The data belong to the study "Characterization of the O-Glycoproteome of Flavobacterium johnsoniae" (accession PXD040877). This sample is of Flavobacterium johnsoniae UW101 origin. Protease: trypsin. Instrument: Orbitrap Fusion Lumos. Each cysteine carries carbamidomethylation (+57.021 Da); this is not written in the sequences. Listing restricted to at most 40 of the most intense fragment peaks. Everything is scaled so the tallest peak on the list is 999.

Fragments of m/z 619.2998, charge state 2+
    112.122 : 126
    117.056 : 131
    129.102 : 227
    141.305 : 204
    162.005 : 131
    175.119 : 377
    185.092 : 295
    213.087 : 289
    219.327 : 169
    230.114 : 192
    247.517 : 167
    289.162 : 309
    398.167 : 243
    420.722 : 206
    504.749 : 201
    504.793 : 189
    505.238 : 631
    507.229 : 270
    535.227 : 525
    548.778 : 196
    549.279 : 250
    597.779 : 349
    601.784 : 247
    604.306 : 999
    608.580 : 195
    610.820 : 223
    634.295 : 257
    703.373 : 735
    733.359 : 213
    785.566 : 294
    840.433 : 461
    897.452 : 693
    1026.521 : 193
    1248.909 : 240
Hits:
- [Delta:H(2)C(2)]-DAQGHVVSENR (confidence 90%)
Calculated monoisotopic mass: 1236.5847 Da; Precursor mass error: +0.3 ppm; Bonds covered: 9 of 10; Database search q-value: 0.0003; From protein: YD repeat protein (Fjoh_2667, A5FDH9); Residues: 1137-1147; Protein's organism: Flavobacterium johnsoniae; Precursor neutral mass: 1236.585 Da; Order not fixed by the main ion series: S8-E9
Fragment ions: 175.119 y(1); 185.092 a(2); 213.087 b(2); 289.162 y(2); 398.167 b(4); 420.722 y(7)^2+; 504.749 y(9)-NH3^2+; 505.238 y(4); 507.229 a(5); 535.227 b(5); 548.778 y(10)^2+; 549.279 y(10)^2+ iso1; 604.306 y(5); 634.295 b(6); 703.373 y(6); 733.359 b(7); 840.433 y(7); 897.452 y(8)